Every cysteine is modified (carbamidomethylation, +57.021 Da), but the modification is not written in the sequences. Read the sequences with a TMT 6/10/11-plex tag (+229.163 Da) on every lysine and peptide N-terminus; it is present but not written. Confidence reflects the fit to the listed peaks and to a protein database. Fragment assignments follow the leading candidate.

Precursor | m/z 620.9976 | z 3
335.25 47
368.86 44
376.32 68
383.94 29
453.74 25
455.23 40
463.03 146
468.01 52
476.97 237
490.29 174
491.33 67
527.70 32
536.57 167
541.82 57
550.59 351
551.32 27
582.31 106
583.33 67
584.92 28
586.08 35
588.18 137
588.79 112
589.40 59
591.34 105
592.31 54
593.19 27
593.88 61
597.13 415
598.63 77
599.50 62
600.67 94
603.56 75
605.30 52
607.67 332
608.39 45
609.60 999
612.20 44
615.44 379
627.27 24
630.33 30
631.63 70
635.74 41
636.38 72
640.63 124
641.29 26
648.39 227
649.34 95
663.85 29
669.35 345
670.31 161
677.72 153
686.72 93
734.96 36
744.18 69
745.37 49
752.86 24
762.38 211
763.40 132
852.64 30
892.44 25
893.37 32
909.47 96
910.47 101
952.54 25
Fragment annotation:
- 376.32: y1
- 455.23: y6++
- 476.97: b6++
- 490.29: y2
- 491.33: y2 isotope
- 550.59: b7++
- 582.31: b3
- 591.34: y3
- 592.31: y3 isotope
- 597.13: y8++
- 607.67: b8++
- 630.33: y4-H2O
- 640.63: y9++
- 648.39: y4
- 649.34: y4 isotope
- 669.35: b4
- 670.31: b4 isotope
- 686.72: b10++
- 762.38: y5
- 763.40: y5 isotope
- 909.47: y6
- 952.54: b6
Match: QSHSPWFNGTNK (99%)
Monoisotopic mass: 1859.9684 Da; From protein: PHD and RING finger domain-containing protein 1 (PHRF1, Q9P1Y6); Residues: 626-637; Organism: Homo sapiens; Stretches of unproven order: Q1-H3, P5-W6

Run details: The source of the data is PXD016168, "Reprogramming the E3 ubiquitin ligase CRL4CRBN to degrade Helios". Origin (species): Homo sapiens. Sample details: run type: fraction series; strain: Jurkat; material: cells; health: T-cell acute lymphoblastic leukemia cell line; time: 4 hours; tmt channels: vehicle (DMSO) x3, ALV1 1 µM, ALV2 1 µM; fraction: 6. Proteolysis was carried out with trypsin. The spectra come from Orbitrap Fusion Lumos, and fragmentation was by CID. Fragments were measured at unit resolution, so match them within 0.5 m/z.